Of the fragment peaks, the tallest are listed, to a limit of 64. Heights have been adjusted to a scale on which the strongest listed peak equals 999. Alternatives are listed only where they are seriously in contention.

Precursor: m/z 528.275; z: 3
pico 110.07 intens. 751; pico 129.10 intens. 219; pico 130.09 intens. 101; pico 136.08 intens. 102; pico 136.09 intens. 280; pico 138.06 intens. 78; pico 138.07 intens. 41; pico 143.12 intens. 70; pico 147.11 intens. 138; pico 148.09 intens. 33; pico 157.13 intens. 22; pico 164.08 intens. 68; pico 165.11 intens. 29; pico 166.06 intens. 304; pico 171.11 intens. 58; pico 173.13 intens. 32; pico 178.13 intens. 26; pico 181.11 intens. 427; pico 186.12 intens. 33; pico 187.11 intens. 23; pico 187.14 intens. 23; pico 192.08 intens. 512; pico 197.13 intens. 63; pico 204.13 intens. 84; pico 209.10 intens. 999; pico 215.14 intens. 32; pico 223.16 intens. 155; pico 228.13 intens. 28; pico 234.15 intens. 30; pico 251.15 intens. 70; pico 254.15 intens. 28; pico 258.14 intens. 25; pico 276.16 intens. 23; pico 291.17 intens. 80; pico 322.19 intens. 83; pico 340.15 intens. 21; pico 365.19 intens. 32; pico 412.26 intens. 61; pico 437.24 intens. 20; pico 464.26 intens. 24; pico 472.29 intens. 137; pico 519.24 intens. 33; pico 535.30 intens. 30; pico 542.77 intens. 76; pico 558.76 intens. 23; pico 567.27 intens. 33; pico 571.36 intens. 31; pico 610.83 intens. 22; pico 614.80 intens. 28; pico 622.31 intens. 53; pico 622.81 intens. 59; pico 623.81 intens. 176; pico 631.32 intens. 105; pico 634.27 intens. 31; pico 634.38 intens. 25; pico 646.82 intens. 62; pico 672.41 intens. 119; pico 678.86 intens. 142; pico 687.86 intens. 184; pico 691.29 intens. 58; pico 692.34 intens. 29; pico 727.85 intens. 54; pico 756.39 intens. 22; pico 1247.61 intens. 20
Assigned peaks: {"147.11": "y1", "204.13": "y2", "291.17": "y3", "631.32": "y12^2", "687.86": "y13^2", "756.39": "y14^2", "209.10": "b2", "322.19": "b3", "535.30": "b5", "646.82": "b12^2", "129.10": "y1-H2O", "130.09": "y1-NH3", "186.12": "y2-H2O", "187.11": "y2-NH3", "622.31": "y12-H2O^2", "622.81": "y12-NH3^2", "678.86": "y13-H2O^2", "181.11": "a2", "143.12": "IG-CO internal", "171.11": "IG internal", "223.16": "HI-CO internal", "228.13": "IN internal", "251.15": "HI internal", "365.19": "HIN internal", "412.26": "NVVV internal", "464.26": "HINV internal", "110.07": "immonium H"}
Hits: {"AHINVVVIGHVDSGK + a calcium ion in place of two protons (+37.947 Da) (site open)": 0.90}
Protein's organism: Sordaria macrospora
Neutral mass: 1581.803 Da

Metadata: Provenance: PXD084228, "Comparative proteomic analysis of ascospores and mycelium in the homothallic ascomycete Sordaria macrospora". Source organism: Sordaria macrospora. Mycelium (liquid SWG, 4 days) or ascospores (solid SWG, 9-12 days) ground in liquid nitrogen, lysed; 12% SDS-PAGE lanes cut into 6 slices, in-gel digestion, C18 STAGE tips; nanoLC C18 on Q Exactive HF, data-dependent top-10 HCD. Enzymatic digestion was performed using trypsin. Precursors were fragmented using HCD; instrument: Q Exactive HF.